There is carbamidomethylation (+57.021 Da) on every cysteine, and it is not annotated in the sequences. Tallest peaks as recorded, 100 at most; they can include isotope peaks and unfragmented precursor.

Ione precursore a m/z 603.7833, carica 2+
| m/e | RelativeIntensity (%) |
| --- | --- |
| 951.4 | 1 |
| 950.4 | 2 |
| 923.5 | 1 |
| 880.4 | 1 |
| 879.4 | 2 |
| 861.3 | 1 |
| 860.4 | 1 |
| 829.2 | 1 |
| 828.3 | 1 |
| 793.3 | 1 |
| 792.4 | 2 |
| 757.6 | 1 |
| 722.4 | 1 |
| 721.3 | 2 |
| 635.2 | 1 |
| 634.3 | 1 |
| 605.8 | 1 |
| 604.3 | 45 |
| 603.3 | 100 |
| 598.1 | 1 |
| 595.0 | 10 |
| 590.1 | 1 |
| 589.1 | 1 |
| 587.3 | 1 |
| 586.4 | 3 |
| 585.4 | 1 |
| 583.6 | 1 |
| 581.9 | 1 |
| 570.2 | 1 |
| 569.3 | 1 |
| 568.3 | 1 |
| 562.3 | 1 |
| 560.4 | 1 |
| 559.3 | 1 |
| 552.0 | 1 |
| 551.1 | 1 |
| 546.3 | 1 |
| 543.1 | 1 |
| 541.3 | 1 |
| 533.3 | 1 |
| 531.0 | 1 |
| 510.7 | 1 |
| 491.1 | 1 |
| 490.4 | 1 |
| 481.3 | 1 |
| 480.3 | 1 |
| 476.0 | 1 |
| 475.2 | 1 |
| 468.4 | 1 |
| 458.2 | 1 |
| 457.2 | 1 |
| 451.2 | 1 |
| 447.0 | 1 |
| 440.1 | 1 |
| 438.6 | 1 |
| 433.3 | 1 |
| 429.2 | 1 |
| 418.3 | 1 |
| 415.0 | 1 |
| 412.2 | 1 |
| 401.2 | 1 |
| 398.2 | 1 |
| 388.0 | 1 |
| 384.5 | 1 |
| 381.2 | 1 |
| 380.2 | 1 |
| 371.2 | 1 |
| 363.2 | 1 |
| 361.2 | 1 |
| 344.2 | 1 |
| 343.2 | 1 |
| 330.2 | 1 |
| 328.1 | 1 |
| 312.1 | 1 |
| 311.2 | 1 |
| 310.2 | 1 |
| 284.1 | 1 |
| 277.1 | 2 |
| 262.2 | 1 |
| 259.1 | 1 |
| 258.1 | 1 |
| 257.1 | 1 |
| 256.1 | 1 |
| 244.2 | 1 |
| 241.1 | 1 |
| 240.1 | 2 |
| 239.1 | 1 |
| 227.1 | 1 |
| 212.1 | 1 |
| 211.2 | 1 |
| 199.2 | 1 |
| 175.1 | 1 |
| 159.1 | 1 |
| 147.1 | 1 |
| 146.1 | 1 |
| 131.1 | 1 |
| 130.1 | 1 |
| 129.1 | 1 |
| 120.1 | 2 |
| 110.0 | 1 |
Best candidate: QQASASTDGVDK
Chance of being right: 99%
Other possibilities: n/a
Modifications: none; Mass error: -0.3 ppm; Matched intensity: 17%; Bond coverage: 10 of 11; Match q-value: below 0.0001; Residues the ladder does not order: none
Ion assignments: 595.0 = precursor-H2O^2; 721.3 = y7; 879.4 = y9; 240.1 = b2-NH3; 950.4 = y10; 792.4 = y8; 311.2 = b3-NH3; 418.3 = y4; 129.1 = y1-H2O; 722.4 = y7+i; 262.2 = y2; 328.1 = b3; 793.3 = y8+i; 880.4 = y9+i; 343.2 = y3-H2O; 634.3 = y6; 951.4 = y10+i; 257.1 = b2; 239.1 = b2-H2O; 310.2 = b3-H2O; 147.1 = y1; 533.3 = y5; 361.2 = y3; 398.2 = b4-NH3; 828.3 = b9-H2O; 401.2 = y4-NH3; 458.2 = a5; 829.2 = b9-H2O+i; 635.2 = y6+i

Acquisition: Proteins were subjected to digestion with trypsin. Frag. method: HCD. Low-resolution MS/MS; allow 0.5 m/z on fragment masses.